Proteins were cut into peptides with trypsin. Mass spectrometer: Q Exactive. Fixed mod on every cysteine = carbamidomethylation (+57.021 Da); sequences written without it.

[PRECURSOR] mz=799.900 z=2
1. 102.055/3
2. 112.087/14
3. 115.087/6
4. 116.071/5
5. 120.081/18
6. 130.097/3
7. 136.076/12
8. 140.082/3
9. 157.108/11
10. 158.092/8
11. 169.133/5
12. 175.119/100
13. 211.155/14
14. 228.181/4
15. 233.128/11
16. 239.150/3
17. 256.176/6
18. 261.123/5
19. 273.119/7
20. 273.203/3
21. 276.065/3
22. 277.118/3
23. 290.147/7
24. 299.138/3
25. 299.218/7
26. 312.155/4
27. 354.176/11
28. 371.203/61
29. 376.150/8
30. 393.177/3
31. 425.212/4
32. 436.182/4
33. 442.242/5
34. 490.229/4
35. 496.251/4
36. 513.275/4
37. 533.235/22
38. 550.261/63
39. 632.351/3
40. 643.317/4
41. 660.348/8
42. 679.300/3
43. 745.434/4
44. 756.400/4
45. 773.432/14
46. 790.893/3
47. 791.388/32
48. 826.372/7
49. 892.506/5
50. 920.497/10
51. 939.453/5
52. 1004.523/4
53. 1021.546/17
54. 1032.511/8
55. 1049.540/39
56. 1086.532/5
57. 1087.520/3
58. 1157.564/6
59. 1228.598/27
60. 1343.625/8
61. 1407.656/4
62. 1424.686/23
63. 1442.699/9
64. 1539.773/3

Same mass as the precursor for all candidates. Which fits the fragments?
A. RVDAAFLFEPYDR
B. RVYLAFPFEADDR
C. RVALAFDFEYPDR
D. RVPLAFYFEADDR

A
Looking at matched b and y ions, we get 20 for A, 6 for B, 12 for C and 6 for D.

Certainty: very high
Fragment annotation: y(1) = 175.119, y(2) = 290.147, y(4) = 550.261, y(5) = 679.300, y(6) = 826.372, y(7) = 939.453, y(8) = 1086.532, y(9) = 1157.564, y(10) = 1228.598, y(11) = 1343.625, y(12) = 1442.699, b(2) = 256.176, b(3) = 371.203, b(4) = 442.242, b(5) = 513.275, b(6) = 660.348, b(7) = 773.432, b(8) = 920.497, b(9) = 1049.540, b(12) = 1424.686, y(1)-H2O = 157.108, y(1)-NH3 = 158.092, y(2)-NH3 = 273.119, y(3)-NH3 = 436.182, y(4)-NH3 = 533.235, b(2)-NH3 = 239.150, b(3)-NH3 = 354.176, b(4)-NH3 = 425.212, b(5)-NH3 = 496.251, b(6)-NH3 = 643.317, b(7)-NH3 = 756.400, b(9)-NH3 = 1032.511, b(12)-NH3 = 1407.656, a(2) = 228.181, a(6) = 632.351, a(7) = 745.434, a(8) = 892.506, a(9) = 1021.546, parent-H2O^2 = 790.893, parent-NH3^2 = 791.388, internal-PY-CO = 233.128, internal-PY = 261.123, internal-FE = 277.118, internal-PYD = 376.150, Imm-E = 102.055, Imm-R-NH3 = 112.087, Imm-F = 120.081, Imm-Y = 136.076